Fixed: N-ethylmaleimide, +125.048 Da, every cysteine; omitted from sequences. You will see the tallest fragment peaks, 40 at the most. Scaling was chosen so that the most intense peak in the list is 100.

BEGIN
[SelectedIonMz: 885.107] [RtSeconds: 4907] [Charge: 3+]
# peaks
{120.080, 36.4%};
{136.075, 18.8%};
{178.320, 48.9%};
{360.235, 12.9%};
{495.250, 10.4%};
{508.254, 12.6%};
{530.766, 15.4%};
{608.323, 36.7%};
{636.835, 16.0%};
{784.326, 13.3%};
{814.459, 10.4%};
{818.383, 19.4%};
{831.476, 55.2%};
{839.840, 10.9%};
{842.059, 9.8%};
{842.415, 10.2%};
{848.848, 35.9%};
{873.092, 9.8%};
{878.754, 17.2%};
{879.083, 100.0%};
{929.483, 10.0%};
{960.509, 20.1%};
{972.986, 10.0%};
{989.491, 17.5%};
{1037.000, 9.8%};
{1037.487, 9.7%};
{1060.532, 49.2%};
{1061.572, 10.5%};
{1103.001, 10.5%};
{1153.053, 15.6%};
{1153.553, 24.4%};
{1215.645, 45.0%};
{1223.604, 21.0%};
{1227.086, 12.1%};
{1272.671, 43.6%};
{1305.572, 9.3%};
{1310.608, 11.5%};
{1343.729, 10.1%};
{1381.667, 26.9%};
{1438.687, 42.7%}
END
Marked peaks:
831.476	y7
1060.532	b9
1215.645	y11
1272.671	y12
1438.687	b13
608.323	y11²⁺
120.080	F immonium
1381.667	b12
1223.604	b10
960.509	y8
136.075	Y immonium
989.491	b8
636.835	y12²⁺
530.766	b9²⁺
508.254	y4
1310.608	b11
1061.572	y9
814.459	y7-NH3
495.250	b8²⁺
842.415	b7
Putative peptide: RATAICTFAYSAGPGTEPLIFEGR
How sure: 60%
Lower-ranked matches: RATAICTFAYSAGPGTEPIIFEGR (30%)
These differ only by I and L, which have the same mass.
Measured neutral mass: 2652.299 Da

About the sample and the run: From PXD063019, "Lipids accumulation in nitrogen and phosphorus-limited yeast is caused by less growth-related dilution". Species in the dataset: Yarrowia lipolytica and Rhodotorula toruloides. Sample conditions: strain: IFO0880; material: cells; method: label-free data-dependent acquisition, Orbitrap Fusion Lumos. Digestion protease: trypsin. Spectra were acquired by HCD fragmentation.